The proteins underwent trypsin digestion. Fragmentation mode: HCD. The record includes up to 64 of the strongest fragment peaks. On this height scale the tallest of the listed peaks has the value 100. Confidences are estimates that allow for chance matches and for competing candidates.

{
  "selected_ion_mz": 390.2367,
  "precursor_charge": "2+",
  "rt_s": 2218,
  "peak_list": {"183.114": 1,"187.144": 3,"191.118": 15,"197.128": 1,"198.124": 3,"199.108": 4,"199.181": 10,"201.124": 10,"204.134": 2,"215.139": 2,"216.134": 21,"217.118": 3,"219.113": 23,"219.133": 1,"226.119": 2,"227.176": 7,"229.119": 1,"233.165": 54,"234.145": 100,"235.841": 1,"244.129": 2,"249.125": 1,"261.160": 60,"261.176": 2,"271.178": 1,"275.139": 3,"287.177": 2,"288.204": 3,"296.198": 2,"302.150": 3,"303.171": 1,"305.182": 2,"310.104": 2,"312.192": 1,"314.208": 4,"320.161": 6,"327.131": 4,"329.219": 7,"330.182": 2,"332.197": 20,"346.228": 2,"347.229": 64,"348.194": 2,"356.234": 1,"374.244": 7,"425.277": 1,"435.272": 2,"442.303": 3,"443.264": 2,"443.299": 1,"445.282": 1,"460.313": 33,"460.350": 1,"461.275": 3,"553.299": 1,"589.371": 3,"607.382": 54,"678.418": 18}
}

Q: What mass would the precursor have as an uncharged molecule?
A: That works out to 778.459 Da: (m/z − 1.00728) × 2.

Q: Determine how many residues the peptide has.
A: Residues: 7.

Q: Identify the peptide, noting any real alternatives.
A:
1. TAFLLSK - 99%

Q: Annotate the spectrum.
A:
  234.145 y2
  347.229 y3
  460.313 y4
  607.382 y5
  678.418 y6
  320.161 b3
  216.134 y2-H2O
  217.118 y2-NH3
  329.219 y3-H2O
  442.303 y4-H2O
  589.371 y5-H2O
  302.150 b3-H2O
  183.114 internal-LS-H2O
  191.118 internal-AF-CO
  199.181 internal-LL-CO
  201.124 internal-LS
  219.113 internal-AF
  227.176 internal-LL
  233.165 internal-FL-CO
  261.160 internal-FL
  296.198 internal-LLS-H2O
  314.208 internal-LLS
  332.197 internal-AFL
  374.244 internal-FLL
  445.282 internal-AFLL
  461.275 internal-FLLS

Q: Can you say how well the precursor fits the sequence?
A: The calculated m/z equals 390.2367; accordingly, the error equals -0.1 ppm.

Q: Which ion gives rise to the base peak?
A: m/z 234.145: y2, the last 2 residues (SK), charge 1+.

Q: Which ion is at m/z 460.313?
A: The peak at m/z 460.313 is assigned to y4, which represents the last 4 residues (LLSK), charge 1+.